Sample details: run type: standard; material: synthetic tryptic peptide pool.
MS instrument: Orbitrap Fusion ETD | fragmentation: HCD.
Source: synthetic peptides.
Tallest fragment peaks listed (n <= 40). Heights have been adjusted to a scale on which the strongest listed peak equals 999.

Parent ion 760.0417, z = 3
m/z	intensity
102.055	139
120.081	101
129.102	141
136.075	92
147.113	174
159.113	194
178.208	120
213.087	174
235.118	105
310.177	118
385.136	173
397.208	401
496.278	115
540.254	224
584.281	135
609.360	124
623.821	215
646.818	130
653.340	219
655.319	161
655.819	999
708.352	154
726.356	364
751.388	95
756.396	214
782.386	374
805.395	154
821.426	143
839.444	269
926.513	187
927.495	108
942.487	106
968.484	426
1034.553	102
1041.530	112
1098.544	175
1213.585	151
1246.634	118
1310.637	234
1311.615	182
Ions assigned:
y12(2+) 655.819
b9 968.484
y3 397.208
b7 726.356
b8 839.444
y12 1310.637
internal-PHYAA 540.254
internal-PHYAAI 653.340
y12-64(2+) 623.821
y6 756.396
a2 159.113
y8 926.513
y10 1098.544
internal-PD 213.087
y1 147.113
internal-PDGN(+0.98) 385.136
b6 655.319
b7-18 708.352
y11 1213.585
b8-18 821.426
y1-18 129.102
imm. E 102.055
b5 584.281
y12-18(2+) 646.818
y5 609.360
y2 310.177
y12-64 1246.634
y4 496.278
y9 1041.530
internal-PH 235.118
y10-64 1034.553
imm. Y 136.075
Likeliest peptide: SVPHYAAIEPDGN(+0.98)GLM(+15.99)IVSYK - highly likely
Calculated monoisotopic mass: 2277.0987 Da; Mass error: +2.0 ppm; Backbone bonds with an ion: 15 of 20; Order taken from the database: S1-Y5, G14-L15